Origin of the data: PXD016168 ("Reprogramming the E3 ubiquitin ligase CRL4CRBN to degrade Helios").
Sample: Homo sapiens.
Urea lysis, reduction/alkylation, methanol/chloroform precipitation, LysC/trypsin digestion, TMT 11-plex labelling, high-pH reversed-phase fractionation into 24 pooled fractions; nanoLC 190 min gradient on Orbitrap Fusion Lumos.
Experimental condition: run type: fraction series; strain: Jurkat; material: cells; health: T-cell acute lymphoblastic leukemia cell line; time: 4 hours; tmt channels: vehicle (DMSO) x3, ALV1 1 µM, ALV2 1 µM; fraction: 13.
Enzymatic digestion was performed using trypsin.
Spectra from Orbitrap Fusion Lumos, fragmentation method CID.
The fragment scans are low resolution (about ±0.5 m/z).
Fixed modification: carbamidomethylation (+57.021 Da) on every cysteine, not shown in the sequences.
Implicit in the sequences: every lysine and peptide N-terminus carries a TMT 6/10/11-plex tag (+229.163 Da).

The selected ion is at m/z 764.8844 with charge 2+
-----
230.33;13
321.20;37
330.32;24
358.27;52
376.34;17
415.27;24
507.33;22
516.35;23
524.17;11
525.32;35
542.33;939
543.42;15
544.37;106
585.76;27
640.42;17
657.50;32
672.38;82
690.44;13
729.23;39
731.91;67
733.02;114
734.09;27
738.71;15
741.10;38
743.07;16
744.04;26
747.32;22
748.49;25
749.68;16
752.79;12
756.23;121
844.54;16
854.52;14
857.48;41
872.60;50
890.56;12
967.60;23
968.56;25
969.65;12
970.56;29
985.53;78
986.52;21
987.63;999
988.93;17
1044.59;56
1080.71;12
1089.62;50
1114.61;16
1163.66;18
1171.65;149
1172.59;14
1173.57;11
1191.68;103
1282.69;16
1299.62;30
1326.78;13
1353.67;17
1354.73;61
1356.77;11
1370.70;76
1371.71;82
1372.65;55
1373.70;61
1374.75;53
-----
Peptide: QGEQSLDGFYR - 99%
Calculated monoisotopic mass: 1527.7521 Da; Precursor error: +1.4 ppm; From protein: F-box only protein 9 (FBXO9, Q9UK97); Position in protein: 279-289; Observed mass: 1527.754 Da; Order taken from the database: S5-L6
Identified fragments:
-----
230.33;13 = unassigned
321.20;37 = y2-NH3
330.32;24 = a1
358.27;52 = b1
376.34;17 = unassigned
415.27;24 = b2
507.33;22 = unassigned
516.35;23 = a3
524.17;11 = unassigned
525.32;35 = y4-NH3
542.33;939 = y4
543.42;15 = y4+i
544.37;106 = b3
585.76;27 = unassigned
640.42;17 = unassigned
657.50;32 = y5
672.38;82 = b4
690.44;13 = unassigned
729.23;39 = unassigned
731.91;67 = unassigned
733.02;114 = unassigned
734.09;27 = unassigned
738.71;15 = unassigned
741.10;38 = unassigned
743.07;16 = unassigned
744.04;26 = unassigned
747.32;22 = unassigned
748.49;25 = unassigned
749.68;16 = unassigned
752.79;12 = unassigned
756.23;121 = precursor-H2O²⁺
844.54;16 = unassigned
854.52;14 = b6-H2O
857.48;41 = y7
872.60;50 = b6
890.56;12 = unassigned
967.60;23 = y8-H2O
968.56;25 = y8-NH3
969.65;12 = unassigned
970.56;29 = b7-NH3
985.53;78 = y8
986.52;21 = y8+i
987.63;999 = b7
988.93;17 = unassigned
1044.59;56 = b8
1080.71;12 = unassigned
1089.62;50 = unassigned
1114.61;16 = unassigned
1163.66;18 = unassigned
1171.65;149 = y10
1172.59;14 = y10+i
1173.57;11 = unassigned
1191.68;103 = b9
1282.69;16 = unassigned
1299.62;30 = unassigned
1326.78;13 = unassigned
1353.67;17 = unassigned
1354.73;61 = b10
1356.77;11 = unassigned
1370.70;76 = unassigned
1371.71;82 = unassigned
1372.65;55 = unassigned
1373.70;61 = unassigned
1374.75;53 = unassigned
-----